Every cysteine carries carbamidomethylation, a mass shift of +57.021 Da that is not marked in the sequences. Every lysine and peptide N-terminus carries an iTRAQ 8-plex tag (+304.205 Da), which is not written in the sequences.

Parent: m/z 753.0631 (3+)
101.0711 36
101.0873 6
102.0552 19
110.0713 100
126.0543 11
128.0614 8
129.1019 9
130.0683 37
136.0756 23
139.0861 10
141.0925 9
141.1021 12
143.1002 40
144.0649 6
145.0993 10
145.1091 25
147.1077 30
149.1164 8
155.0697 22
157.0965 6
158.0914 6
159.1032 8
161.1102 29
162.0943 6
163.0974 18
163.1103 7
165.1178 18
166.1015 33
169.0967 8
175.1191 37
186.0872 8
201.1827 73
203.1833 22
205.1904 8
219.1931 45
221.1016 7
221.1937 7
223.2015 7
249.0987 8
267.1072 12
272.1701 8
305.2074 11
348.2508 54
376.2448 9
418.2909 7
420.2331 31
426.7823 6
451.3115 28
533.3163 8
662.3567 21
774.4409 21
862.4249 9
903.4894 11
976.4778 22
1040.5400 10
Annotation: 175.1191 = y1; 774.4409 = y7; 903.4894 = y8; 1040.5400 = y9; 420.2331 = b1; 533.3163 = b2; 662.3567 = b3; 862.4249 = b5; 976.4778 = b6; 158.0914 = y1-NH3; 101.0711 = imm Q; 102.0552 = imm E; 110.0713 = imm H; 305.2074 = tag ion
Putative peptide: DLEEANIQHESTLANLR
Chance of being right: 99%
PTMs: only the fixed ones; Theoretical neutral mass: 2256.1653 Da; Bond coverage: 9 of 16; Precursor neutral mass: 2256.167 Da; Order not fixed by the main ion series: E4-A5, I7-Q8, S11-L16

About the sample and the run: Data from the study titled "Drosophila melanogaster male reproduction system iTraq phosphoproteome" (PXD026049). The sample was taken from Drosophila melanogaster. The sample: material: male reproductive system (testis, accessory gland, ejaculatory duct, ejaculatory bulb); extract: TiO2 phosphopeptide enrichment; mixed conditions: Wolbachia wMel-infected and uninfected males, 3 replicates each. The proteins were cleaved with trypsin. Fragmentation was carried out by HCD, with Q Exactive HF as the instrument.